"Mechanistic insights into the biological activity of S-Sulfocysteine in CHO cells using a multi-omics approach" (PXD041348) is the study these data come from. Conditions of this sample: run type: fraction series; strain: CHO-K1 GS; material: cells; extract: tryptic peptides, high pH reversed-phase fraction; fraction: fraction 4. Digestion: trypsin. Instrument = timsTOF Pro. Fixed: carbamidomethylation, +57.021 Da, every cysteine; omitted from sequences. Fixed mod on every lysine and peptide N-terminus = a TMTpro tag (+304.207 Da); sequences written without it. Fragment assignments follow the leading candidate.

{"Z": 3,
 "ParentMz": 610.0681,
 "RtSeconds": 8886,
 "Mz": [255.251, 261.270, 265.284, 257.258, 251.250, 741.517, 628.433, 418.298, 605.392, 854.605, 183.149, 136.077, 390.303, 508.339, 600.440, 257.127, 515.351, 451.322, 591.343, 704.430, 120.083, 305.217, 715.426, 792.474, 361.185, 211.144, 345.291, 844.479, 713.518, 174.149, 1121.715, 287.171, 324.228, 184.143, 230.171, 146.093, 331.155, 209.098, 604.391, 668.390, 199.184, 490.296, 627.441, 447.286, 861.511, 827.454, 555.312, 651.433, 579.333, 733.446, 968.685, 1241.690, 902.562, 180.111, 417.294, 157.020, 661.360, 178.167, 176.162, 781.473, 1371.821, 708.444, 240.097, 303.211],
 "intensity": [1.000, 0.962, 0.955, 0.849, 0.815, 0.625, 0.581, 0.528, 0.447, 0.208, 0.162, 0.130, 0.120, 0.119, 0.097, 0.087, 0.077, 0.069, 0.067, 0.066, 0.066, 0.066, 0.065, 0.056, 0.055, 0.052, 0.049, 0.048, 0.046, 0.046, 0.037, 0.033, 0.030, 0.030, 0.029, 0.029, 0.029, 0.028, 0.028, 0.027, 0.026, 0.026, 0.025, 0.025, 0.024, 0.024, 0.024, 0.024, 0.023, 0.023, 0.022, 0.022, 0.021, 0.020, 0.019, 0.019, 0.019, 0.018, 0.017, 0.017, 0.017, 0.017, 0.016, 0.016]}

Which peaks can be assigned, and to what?
| m/z | ion |
|---|---|
| 451.322 | y1 |
| 508.339 | y2 |
| 605.392 | y3 |
| 733.446 | y4 |
| 861.511 | y5 |
| 418.298 | b1 |
| 515.351 | b2 |
| 628.433 | b3 |
| 741.517 | b4 |
| 854.605 | b5 |
| 844.479 | y5-NH3 |
| 390.303 | a1 |
| 600.440 | a3 |
| 713.518 | a4 |
| 604.391 | parent-NH3+++ |
| 324.228 | internal PIL |

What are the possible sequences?
IPILLIQQPGK
Reliability: 99%

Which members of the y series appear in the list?
y1, y2, y3, y4 and y5.

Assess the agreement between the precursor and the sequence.
Theoretical m/z 610.0687; mass error -1.0 ppm.

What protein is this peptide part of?
Ribonucleases P/MRP protein subunit POP1 isoform X2 (Pop1, A0A9J7KD65), residues 635 to 645.

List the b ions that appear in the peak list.
b1, b2, b3, b4 and b5.